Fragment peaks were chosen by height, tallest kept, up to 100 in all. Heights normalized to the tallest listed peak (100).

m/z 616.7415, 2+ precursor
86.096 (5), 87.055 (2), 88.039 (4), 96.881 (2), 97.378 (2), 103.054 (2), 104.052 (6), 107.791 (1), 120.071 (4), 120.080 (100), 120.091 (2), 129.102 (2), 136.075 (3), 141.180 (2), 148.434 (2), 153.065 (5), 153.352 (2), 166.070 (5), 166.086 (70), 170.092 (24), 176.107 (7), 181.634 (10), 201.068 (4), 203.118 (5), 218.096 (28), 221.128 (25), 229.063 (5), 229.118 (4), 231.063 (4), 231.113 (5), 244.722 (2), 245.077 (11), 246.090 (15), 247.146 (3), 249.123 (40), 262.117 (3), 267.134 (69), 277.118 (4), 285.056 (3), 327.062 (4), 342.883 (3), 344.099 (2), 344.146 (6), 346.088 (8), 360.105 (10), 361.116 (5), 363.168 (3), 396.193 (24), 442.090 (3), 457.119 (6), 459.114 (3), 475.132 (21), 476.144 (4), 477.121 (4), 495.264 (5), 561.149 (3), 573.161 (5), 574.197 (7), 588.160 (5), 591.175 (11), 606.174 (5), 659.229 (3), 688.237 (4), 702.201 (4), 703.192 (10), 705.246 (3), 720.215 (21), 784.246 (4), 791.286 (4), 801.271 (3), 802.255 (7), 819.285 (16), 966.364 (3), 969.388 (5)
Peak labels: y1 +F 166.086, y2 +T 267.134, b2 +NM 246.090, b3 +D 361.116, b4 +D 476.144, b5 +D 591.175, b6 +E 720.215, b7 +V 819.285, b8 +F 966.364, y2-18 249.123, y3-18 396.193, y4-18 495.264, y8-18 969.388, b2-17 229.063, b4-17 459.114, b5-18 573.161, b6-18 702.201, b6-17 703.192, b7-18 801.271, b7-17 802.255, a1 87.055, a2 218.096, a7 791.286, internal EV 229.118, internal DD 231.063, internal DE 245.077, internal VF 247.146, internal DEV 344.146, internal DDD 346.088, internal DDE 360.105, internal DDDE 475.132, D immonium 88.039, M immonium 104.052, F immonium 120.080
Rank 1: NMDDDEVFTF (confidence 99%)
Modifications: none | Molecular formula: C53H73N11O21S | Calculated mass: 1231.4703 Da | Backbone bonds with an ion: 8 of 9 | Observed mass: 1231.468 Da

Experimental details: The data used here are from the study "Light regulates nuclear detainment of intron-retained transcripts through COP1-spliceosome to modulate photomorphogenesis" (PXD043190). Species: Arabidopsis thaliana. Recorded for this sample: genotype: DCS2 overexpression (YFP tag); treatment: immunoprecipitation bait DCS2 (YFP tag). Peptides were generated by digestion with trypsin. The peptide ions were fragmented by HCD; the mass spectrometer was Orbitrap Fusion.